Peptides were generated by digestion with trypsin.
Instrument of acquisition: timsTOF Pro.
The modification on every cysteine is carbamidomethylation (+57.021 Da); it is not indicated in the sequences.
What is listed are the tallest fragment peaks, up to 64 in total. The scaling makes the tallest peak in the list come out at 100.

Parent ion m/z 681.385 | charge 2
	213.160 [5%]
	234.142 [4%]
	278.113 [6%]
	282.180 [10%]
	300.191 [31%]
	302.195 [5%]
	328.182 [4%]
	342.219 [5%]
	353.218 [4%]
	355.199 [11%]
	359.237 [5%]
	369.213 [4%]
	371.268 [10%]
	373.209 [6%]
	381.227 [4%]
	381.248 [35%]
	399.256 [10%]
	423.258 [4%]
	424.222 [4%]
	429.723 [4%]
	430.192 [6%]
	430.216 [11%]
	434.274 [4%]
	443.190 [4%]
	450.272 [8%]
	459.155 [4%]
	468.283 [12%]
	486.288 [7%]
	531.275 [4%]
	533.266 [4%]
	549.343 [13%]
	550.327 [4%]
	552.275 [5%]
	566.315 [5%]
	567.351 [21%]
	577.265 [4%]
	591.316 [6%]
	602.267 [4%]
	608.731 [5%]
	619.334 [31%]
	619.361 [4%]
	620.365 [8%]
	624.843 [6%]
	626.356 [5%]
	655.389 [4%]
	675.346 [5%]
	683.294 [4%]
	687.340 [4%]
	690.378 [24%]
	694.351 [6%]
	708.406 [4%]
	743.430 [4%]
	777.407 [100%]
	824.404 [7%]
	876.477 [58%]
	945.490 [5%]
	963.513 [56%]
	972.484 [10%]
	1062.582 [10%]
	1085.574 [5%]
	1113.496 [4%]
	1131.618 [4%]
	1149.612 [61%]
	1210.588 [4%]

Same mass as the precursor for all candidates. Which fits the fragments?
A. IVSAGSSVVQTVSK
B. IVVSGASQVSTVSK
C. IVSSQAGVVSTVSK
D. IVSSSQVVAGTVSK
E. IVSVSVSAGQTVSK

E, sequence IVSVSVSAGQTVSK.

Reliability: high, 99%
Peak labels: 777.41 y8, 1149.61 y12, 876.48 y9, 963.51 y10, 381.25 b4-H2O, 300.19 b3, 619.33 y6, 690.38 y7, 567.35 b6-H2O, 468.28 b5-H2O, 282.18 b3-H2O, 399.26 b4, 1062.58 y11, 486.29 b5, 373.21 internal VSVS, 624.84 y13²⁺, 213.16 b2, 945.49 y10-H2O, 234.14 y2, 743.43 b8